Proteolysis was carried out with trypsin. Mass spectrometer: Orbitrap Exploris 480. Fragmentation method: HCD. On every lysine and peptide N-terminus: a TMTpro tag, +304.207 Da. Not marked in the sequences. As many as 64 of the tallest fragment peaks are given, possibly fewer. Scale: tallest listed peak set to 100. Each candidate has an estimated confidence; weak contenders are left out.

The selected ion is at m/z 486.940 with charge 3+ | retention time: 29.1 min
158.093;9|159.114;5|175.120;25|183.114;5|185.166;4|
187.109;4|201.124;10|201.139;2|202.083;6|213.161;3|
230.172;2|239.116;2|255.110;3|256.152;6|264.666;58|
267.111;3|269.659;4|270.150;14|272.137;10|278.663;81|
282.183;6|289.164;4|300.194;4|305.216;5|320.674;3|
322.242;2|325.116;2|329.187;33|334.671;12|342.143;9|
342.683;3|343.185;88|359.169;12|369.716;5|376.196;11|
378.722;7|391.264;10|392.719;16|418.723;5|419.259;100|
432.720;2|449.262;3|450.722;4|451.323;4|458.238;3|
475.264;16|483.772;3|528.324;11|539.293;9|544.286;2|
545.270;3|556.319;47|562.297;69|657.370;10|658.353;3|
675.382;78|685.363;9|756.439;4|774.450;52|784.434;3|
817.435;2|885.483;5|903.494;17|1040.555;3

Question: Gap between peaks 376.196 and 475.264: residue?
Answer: A residue mass of 99.068, that of valine (V), matches the observed gap of 99.068.

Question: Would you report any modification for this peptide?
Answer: Negative.

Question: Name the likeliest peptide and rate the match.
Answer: NHEVLSVSNR
Certainty: 0.99

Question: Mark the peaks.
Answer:
158.093	y1-NH3
159.114	int SV-CO
175.120	y1
183.114	int LS-H2O
185.166	int VL-CO
187.109	int SV
201.124	int LS
202.083	int SN
213.161	int VL
239.116	int HE-CO
267.111	int HE
269.659	b2-H2O²⁺
270.150	b2-NH3²⁺
272.137	y2-NH3
278.663	b2²⁺
282.183	int VLS-H2O
289.164	y2
300.194	int VLS
305.216	tag ion
329.187	y6-H2O²⁺
334.671	b3-NH3²⁺
343.185	b3²⁺
359.169	y3-NH3
376.196	y3
378.722	y7-H2O²⁺
391.264	a1
392.719	b4²⁺
419.259	b1
449.262	b5²⁺
458.238	y4-NH3
475.264	y4
483.772	b6-H2O²⁺
528.324	a2
539.293	b2-NH3
544.286	y5-H2O
545.270	y5-NH3
556.319	b2
562.297	y5
657.370	a3
658.353	y6-NH3
675.382	y6
685.363	b3
756.439	y7-H2O
774.450	y7
784.434	b4
885.483	y8-H2O
903.494	y8
1040.555	y9